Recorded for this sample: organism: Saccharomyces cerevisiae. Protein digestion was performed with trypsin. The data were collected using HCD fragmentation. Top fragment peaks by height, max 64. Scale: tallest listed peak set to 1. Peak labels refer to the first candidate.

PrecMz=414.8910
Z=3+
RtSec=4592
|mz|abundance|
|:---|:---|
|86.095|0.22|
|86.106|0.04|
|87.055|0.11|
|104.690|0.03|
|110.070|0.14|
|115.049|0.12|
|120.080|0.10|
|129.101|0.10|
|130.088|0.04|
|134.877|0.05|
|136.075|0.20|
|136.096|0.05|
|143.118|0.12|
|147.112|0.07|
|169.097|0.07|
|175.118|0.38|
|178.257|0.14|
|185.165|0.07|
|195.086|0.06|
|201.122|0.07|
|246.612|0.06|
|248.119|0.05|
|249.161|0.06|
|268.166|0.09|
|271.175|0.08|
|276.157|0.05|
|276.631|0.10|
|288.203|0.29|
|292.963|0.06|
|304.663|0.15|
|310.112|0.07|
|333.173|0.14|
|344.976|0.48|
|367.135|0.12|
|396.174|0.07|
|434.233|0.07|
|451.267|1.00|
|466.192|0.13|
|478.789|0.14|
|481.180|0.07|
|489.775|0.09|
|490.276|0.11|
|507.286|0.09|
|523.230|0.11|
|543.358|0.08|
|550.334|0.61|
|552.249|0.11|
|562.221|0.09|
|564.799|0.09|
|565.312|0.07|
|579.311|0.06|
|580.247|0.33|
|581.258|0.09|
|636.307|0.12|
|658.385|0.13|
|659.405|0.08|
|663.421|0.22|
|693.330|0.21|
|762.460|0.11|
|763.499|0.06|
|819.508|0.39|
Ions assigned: imm. L/I = 86.10; a2 = 87.06; imm. H = 110.07; b2 = 115.05; imm. Y = 136.08; y1 = 175.12; internal GH = 195.09; y2-NH3 = 271.18; y2 = 288.20; internal GN(+0.98)GH = 367.14; y3-NH3 = 434.23; y3 = 451.27; y8(2+) = 478.79; b6 = 481.18; y4 = 550.33; a7 = 552.25; b7 = 580.25; y5 = 663.42; b8 = 693.33; y7 = 819.51
Candidate: GGN(+0.98)GHGVIVYLR
P(correct): 0.95
Modifications: deamidation on N3
Formula: C55H87N17O16
Calculated mass: 1241.6517 Da
Cleavages seen: 9 of 11
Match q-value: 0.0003
Precursor neutral mass: 1241.651 Da
Stretches of unproven order: N3-G4